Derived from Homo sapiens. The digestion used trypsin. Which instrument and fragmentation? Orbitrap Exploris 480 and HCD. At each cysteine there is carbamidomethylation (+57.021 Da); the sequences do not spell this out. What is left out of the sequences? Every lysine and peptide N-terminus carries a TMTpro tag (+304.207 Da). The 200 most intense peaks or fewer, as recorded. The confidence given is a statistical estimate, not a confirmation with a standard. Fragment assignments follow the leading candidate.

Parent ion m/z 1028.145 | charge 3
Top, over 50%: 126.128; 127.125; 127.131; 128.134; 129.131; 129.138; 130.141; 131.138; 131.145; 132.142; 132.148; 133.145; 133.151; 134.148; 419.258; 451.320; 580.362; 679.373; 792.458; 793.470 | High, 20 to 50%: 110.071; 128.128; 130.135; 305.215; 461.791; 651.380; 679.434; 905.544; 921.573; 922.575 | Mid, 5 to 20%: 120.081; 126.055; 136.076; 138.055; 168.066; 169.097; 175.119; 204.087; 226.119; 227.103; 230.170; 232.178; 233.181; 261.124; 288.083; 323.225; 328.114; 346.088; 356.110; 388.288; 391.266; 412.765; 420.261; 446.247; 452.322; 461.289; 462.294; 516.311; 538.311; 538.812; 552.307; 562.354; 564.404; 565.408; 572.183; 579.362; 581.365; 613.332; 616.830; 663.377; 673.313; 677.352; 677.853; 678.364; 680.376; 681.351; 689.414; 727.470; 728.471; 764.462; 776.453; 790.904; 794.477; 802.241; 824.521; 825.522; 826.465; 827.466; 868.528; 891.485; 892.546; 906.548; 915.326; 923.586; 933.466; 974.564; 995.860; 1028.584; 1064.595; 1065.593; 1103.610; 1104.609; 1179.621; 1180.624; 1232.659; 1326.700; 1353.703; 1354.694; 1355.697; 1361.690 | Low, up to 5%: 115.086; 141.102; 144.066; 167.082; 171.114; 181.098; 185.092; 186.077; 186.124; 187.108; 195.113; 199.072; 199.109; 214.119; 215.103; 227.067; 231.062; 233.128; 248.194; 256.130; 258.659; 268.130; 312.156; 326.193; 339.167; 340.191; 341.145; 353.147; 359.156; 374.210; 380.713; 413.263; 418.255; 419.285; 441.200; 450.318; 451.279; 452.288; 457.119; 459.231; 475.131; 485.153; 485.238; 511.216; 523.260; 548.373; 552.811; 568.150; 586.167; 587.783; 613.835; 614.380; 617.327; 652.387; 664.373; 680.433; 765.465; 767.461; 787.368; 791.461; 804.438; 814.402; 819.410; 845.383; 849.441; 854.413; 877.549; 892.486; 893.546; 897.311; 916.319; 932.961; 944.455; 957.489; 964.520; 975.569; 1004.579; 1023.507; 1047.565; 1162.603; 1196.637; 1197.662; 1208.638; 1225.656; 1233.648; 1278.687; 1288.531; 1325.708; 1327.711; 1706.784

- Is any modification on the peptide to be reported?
  Yes - phosphorylation on S6.

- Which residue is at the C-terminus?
  The residue is lysine (K).

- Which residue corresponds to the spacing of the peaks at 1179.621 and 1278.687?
  They sit 99.066 apart, and that matches valine (V) (residue mass 99.068).

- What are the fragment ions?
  [(451.32, "y1"), (580.36, "y2"), (679.43, "y3"), (892.55, "y5"), (1064.60, "y7"), (1179.62, "y8"), (1278.69, "y9"), (419.26, "b1"), (516.31, "b2"), (679.37, "b3"), (792.46, "b4"), (905.54, "b5"), (562.35, "y2-18"), (776.45, "y4-17"), (1047.57, "y7-17"), (974.56, "b6-98"), (1103.61, "b7-98"), (1232.66, "b8-98"), (1361.69, "b9-98"), (1706.78, "b12-98"), (391.27, "a1"), (651.38, "a3"), (764.46, "a4"), (877.55, "a5"), (186.12, "internal VN-28"), (187.11, "internal DV-28"), (214.12, "internal VN"), (215.10, "internal DV"), (231.06, "internal DD"), (233.13, "internal PY-28"), (261.12, "internal PY"), (288.08, "internal DGD"), (346.09, "internal DDD"), (374.21, "internal PYL"), (475.13, "internal EDDD"), (136.08, "immonium Y"), (305.22, "whole tag"), (126.13, "tag reporter"), (127.13, "tag reporter"), (127.13, "tag reporter"), (128.13, "tag reporter"), (128.13, "tag reporter"), (129.13, "tag reporter"), (129.14, "tag reporter"), (130.14, "tag reporter"), (130.14, "tag reporter"), (131.14, "tag reporter"), (131.15, "tag reporter"), (132.14, "tag reporter"), (132.15, "tag reporter"), (133.15, "tag reporter"), (133.15, "tag reporter"), (134.15, "tag reporter"), (420.26, "b1 iso1"), (452.32, "y1 iso1"), (581.37, "y2 iso1"), (652.39, "a3 iso1"), (680.38, "b3 iso1"), (680.43, "y3 iso1"), (765.47, "a4 iso1"), (893.55, "y5 iso1"), (906.55, "b5 iso1"), (975.57, "b6-98 iso1"), (1065.59, "y7 iso1"), (1104.61, "b7-98 iso1"), (1180.62, "y8 iso1")]

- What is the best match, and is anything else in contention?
  NPYLLS[Phospho]EEEDDDVDGDVNVEK, 99%

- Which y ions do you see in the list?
  y1, y2, y3, y5, y7, y8 and y9.

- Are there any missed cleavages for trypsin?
  Missed sites: 0.

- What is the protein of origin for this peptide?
  Ribosome quality control complex subunit NEMF (NEMF, O60524), residues 412 to 432.

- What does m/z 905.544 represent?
  The signal at m/z 905.544 corresponds to b5, namely the first 5 residues (NPYLL), charge 1+.